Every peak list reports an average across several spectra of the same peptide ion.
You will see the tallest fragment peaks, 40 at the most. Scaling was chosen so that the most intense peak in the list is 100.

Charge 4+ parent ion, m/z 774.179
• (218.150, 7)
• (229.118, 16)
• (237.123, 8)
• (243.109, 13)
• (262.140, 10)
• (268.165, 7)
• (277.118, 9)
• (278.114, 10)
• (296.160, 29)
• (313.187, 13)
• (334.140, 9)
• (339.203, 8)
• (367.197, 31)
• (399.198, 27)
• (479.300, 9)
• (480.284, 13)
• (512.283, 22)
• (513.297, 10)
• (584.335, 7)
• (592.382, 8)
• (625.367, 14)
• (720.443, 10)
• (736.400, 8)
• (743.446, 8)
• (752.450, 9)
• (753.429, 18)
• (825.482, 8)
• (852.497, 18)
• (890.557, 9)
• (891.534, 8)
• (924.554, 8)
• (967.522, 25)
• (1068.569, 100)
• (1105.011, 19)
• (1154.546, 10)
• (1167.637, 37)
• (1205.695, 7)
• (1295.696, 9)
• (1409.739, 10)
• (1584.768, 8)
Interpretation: QALAILQGLKADVVTYNQVTDVQILHDK, probability 90%
Mods: none
Elemental formula: C138H229N37O43
Monoisotopic mass: 3092.6870 Da
Intensity explained: 75%
Protein match: Thiosulfate-binding protein (cysP, P16700)
Protein positions: 72-99
Stretches of unproven order: Q1-L3, A4-Y16, D27-K28
Assigned peaks: 1068.569 y9, 1167.637 y10, 367.197 b4-NH3, 296.160 b3-NH3, 399.198 y3, 967.522 y8, 512.283 y4, 753.429 y6, 852.497 y7, 625.367 y5, 243.109 int NQ, 480.284 b5-NH3, 313.187 b3, 1409.739 y12, 278.114 int YN, 720.443 b7-H2O, 262.140 y2, 479.300 b5-H2O, 752.450 b15-H2O^2, 1295.696 y11, 891.534 b9-NH3, 736.400 y6-NH3, 592.382 b6-H2O, 1205.695 b12-NH3

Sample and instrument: The analysed material came from Escherichia coli. Fragmentation mode: HCD.